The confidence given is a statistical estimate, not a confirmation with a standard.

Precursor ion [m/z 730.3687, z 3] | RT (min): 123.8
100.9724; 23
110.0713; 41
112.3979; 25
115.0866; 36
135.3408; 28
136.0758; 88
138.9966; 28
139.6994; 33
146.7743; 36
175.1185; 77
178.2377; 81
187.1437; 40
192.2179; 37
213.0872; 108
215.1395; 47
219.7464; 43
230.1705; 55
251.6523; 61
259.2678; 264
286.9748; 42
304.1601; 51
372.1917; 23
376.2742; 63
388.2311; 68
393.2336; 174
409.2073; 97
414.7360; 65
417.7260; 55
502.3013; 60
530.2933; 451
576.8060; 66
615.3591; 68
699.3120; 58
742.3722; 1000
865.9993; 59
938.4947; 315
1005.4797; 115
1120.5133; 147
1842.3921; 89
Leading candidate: [TMT6plex]-YHPDLTIDEC[Carbamidomethyl]TLNVNR
Confidence: 0.99
Mods: a TMT 6/10/11-plex tag on the N-terminus and carbamidomethylation on C10 | Monoisotopic mass: 2188.0786 Da | Error: +2.6 ppm | Share of listed intensity explained: 68% | Backbone bonds with an ion: 8 of 15 | Precursor neutral mass: 2188.084 Da | Residues the ladder does not order: P3-D4, L5-I7, E9-T11, L12-N13, V14-N15
Peak labels: 110.07 imm. H, 136.08 imm. Y, 175.12 y1+, 187.14 internal LT-CO, 213.09 internal PD, 215.14 internal LT, 230.17 cleaved tag, 388.23 y3+, 393.23 b1+, 502.30 a2+, 530.29 b2+, 615.36 y5+, 742.37 b4+, 938.49 b6-H2O+, 1005.48 y8+, 1120.51 y9+

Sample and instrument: The sample under study is from Bacillus subtilis PY79. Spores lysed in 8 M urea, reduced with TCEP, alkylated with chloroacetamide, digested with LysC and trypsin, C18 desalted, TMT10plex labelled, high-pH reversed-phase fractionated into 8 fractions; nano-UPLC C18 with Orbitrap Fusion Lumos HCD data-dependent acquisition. Sample conditions: strain: PY79; material: mature spores; extract: high pH reversed-phase peptide fraction; fraction: 2. Digest: trypsin.